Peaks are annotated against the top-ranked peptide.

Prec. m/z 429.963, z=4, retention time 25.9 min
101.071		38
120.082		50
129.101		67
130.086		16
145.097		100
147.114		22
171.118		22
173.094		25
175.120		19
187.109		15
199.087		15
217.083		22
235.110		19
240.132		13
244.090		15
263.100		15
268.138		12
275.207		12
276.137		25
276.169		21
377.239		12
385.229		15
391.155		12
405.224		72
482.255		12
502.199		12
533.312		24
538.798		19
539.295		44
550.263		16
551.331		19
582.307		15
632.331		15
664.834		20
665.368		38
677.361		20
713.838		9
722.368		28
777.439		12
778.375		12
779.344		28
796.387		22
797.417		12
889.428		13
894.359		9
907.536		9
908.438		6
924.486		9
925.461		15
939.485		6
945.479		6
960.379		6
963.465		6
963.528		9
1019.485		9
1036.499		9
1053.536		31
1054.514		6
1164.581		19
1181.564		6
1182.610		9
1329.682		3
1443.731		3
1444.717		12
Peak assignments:
y1 +K 147.114
y2 +K 275.207
y5 +DQF 665.368
y6 +M 796.387
y7 +K 924.486
y8 +E 1053.536
y10 2+ +FQ 664.834
b2 +TA 173.094
y1-H2O 129.101
y1-NH3 130.086
y4-NH3 533.312
y8-NH3 1036.499
y9-NH3 1164.581
y9-H2O 2+ 582.307
y11-NH3 2+ 713.838
a2 145.097
immonium Q 101.071
immonium F 120.082
Peptide matches:
#1 TATDFQEKMDQFKK | confident
Calculated mass: 1715.8189 Da; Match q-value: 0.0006

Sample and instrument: The analysed material came from Cyprinus carpio. Sample conditions: material: skin mucus; treatment: Ichthyophthirius multifiliis exposure by cohabitation; time: 9 days post-exposure; group: exposed 9 days. The proteins underwent trypsin digestion. MS/MS acquired on TripleTOF 5600.